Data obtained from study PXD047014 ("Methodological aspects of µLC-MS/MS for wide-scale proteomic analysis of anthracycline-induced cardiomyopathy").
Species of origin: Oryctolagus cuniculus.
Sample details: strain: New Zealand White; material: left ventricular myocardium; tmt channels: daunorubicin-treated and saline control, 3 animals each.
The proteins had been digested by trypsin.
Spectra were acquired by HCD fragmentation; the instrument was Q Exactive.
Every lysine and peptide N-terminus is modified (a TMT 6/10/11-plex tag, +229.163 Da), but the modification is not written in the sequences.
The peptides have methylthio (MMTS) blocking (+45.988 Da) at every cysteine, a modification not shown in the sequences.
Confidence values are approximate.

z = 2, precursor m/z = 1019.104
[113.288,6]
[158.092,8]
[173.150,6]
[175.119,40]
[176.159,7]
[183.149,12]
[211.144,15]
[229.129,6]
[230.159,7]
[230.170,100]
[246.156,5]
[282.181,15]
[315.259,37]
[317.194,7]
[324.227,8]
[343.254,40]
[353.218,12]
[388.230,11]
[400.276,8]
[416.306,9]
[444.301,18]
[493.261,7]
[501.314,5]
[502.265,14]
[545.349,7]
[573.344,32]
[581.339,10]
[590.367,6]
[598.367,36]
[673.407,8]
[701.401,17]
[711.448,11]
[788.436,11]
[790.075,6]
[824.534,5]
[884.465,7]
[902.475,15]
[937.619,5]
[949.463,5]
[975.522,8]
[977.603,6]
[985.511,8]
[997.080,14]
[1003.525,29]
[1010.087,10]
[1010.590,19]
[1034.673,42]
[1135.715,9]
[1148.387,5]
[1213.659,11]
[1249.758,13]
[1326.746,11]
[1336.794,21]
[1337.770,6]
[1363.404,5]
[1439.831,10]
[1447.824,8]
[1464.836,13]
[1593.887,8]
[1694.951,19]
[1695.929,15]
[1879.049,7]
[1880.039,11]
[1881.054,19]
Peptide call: LTEQSNTPLLLPLAAAR (prob. 99%)
Mods: only the fixed ones
Calculated monoisotopic mass: 2036.1833 Da
Bonds covered: 16 of 16
Precursor neutral mass: 2036.193 Da
What each peak is:
ion	m/z
cleaved tag	230.170
y10	1034.673
b1	343.254
y1	175.119
a1	315.259
y6	598.367
b3	573.344
b7	1003.525
y13	1336.794
precursor-NH3^2+	1010.590
y16	1694.951
b2	444.301
b4	701.401
int PL	211.144
b6	902.475
int PLA	282.181
y12	1249.758
int PLAA	353.218
int PL-CO	183.149
y7	711.448
b5	788.436
b9	1213.659
y4	388.230
b10	1326.746
y6-NH3	581.339
b11	1439.831
precursor-H2O^2+	1010.087
y11	1135.715
a2	416.306
b7-H2O	985.511
int PLL	324.227
y14-NH3	1447.824
a4	673.407
y1-NH3	158.092
y15	1593.887
a3	545.349
y3	317.194
b6-H2O	884.465
y2-NH3	229.129
y9	937.619
y8	824.534
y2	246.156
y5	501.314